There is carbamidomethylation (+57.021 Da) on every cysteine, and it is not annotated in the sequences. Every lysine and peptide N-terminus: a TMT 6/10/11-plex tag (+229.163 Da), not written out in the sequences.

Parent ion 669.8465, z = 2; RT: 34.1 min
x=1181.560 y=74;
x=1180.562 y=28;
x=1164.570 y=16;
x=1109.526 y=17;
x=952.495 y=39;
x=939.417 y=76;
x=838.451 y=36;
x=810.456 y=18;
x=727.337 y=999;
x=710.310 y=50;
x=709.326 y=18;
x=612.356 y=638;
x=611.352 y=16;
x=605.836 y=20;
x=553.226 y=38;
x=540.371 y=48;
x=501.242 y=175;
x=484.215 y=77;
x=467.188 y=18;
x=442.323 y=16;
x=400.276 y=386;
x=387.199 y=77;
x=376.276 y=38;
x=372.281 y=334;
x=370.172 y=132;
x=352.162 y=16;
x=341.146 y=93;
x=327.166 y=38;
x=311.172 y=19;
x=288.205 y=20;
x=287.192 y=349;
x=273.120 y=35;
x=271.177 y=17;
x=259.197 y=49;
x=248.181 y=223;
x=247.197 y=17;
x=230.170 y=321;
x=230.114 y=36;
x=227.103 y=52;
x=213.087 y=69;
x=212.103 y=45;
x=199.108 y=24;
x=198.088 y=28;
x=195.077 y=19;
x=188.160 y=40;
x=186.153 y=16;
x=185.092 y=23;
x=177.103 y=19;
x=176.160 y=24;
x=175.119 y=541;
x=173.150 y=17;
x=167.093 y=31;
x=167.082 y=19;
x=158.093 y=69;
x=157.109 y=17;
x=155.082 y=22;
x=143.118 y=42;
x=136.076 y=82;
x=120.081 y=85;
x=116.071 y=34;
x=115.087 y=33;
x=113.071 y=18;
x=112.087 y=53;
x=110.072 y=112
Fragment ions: 175.119 -> y1 +R, 387.199 -> y3 +PD, 501.242 -> y4 +N, 727.337 -> y6 +PE, 939.417 -> y8 +PD, 287.192 -> b1 +G, 400.276 -> b2 +I, 612.356 -> b4 +PD, 838.451 -> b6 +PE, 952.495 -> b7 +N, 1164.570 -> b9 +PD, 157.109 -> y1-H2O, 158.093 -> y1-NH3, 273.120 -> y2-NH3, 370.172 -> y3-NH3, 484.215 -> y4-NH3, 709.326 -> y6-H2O, 710.310 -> y6-NH3, 259.197 -> a1, 372.281 -> a2, 810.456 -> a6, 185.092 -> internal PD-CO, 199.108 -> internal PE-CO, 212.103 -> internal NP, 213.087 -> internal PD, 227.103 -> internal PE, 341.146 -> internal PEN, 553.226 -> internal PDPEN, 112.087 -> imm R-NH3, 230.170 -> whole tag
Proposed peptide: GIPDPENPDR
Confidence: almost certain
Other possibilities: none close
PTMs: only the fixed ones; Elemental formula: C54[13C]4H92N15[15N]O20; Theoretical neutral mass: 1337.6778 Da; Error: +0.5 ppm; Cleavages seen: 6 of 9; Organism: Synechococcus elongatus

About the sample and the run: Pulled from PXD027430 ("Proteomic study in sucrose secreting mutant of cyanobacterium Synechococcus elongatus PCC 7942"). The material is from Synechococcus elongatus PCC 7942 = FACHB-805. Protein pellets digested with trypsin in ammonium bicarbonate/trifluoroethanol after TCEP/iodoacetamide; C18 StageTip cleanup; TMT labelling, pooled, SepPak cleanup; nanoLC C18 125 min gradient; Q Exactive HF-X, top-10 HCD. The sample: strain: PCC 7942. The digesting enzyme was trypsin.